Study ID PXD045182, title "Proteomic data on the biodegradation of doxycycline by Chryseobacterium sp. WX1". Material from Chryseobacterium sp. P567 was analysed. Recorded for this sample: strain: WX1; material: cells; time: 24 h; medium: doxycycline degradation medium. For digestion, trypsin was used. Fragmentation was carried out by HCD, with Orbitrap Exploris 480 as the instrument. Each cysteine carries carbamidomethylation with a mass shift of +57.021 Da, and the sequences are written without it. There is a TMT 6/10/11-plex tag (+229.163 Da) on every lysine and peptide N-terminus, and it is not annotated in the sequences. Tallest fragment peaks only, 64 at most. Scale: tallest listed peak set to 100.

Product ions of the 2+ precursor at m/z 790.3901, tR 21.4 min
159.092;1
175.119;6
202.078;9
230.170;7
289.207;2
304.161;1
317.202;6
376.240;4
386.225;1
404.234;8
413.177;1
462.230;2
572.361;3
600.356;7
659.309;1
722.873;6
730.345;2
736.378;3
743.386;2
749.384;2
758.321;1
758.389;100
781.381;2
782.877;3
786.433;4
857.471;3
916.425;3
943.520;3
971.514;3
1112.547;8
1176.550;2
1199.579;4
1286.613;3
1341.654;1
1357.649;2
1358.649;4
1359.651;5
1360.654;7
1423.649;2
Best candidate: SSPVWANM(+15.99)GTER, firm, 99%
Modifications: oxidation on M8 | Molecular formula: C64[13C]4H107N18[15N]O22S | Calculated monoisotopic mass: 1578.7663 Da | Precursor mass error: -0.4 ppm | Cleavages seen: 9 of 11 | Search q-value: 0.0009 | Protein: Ribonucleoside-diphosphate reductase subunit alpha (EU348_05175, A0A411DJS0) | Location: 66-77 | Measured neutral mass: 1578.766 Da | Order not shown by the fragments: P3-V4, G9-T10
Peaks accounted for: 758.389 (p-CH4SO++), 404.234 (b2), 1112.547 (y10-CH4SO), 230.170 (intact tag), 600.356 (b4), 175.119 (y1), 317.202 (b1), 786.433 (b5), 1199.579 (y11-CH4SO), 376.240 (a2), 857.471 (b6), 916.425 (y8-CH4SO), 943.520 (a7), 971.514 (b7), 572.361 (a4), 730.345 (y7-CH4SO), 462.230 (y4), 289.207 (a1), 781.381 (p-H2O++), 1176.550 (y10), 386.225 (b2-H2O), 1341.654 (b11-CH4SO), 659.309 (y6-CH4SO), 304.161 (y2), 159.092 (immonium W)